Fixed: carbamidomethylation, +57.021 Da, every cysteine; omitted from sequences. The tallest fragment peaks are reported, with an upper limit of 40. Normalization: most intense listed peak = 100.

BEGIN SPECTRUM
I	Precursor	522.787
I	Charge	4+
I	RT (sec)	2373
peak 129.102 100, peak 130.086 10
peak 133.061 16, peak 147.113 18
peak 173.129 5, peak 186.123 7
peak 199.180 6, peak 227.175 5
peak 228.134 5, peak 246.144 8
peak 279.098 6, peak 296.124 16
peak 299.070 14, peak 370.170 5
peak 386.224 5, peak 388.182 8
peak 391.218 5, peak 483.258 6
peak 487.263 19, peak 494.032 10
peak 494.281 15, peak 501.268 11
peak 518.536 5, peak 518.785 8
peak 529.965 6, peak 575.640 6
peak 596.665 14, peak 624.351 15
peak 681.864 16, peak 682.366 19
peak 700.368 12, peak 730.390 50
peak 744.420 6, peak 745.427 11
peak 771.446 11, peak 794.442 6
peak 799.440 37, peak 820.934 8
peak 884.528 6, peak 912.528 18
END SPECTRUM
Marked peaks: y1 at 147.11, y11²⁺ at 624.35, y12²⁺ at 681.86, y13²⁺ at 730.39, y13³⁺ at 487.26, y14²⁺ at 794.44, y14³⁺ at 529.97, y16³⁺ at 596.67, y18⁴⁺ at 494.03, b4 at 388.18, b5 at 501.27, b15²⁺ at 820.93, y1-H2O at 129.10, y1-NH3 at 130.09, b4-H2O at 370.17, b5-H2O at 483.26, p-NH3⁴⁺ at 518.54, y18⁴⁺ iso1 at 494.28, p-NH3⁴⁺ iso1 at 518.79, y12²⁺ iso1 at 682.37
Suggested sequence: DGKSLKPDSVRSQLETSLK
Certainty: 90%
Calculated monoisotopic mass: 2087.1222 Da
Backbone bonds with an ion: 9 of 18
Species: Homo sapiens
Observed mass: 2087.119 Da

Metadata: Derived from Homo sapiens. Peptide fragmentation: HCD.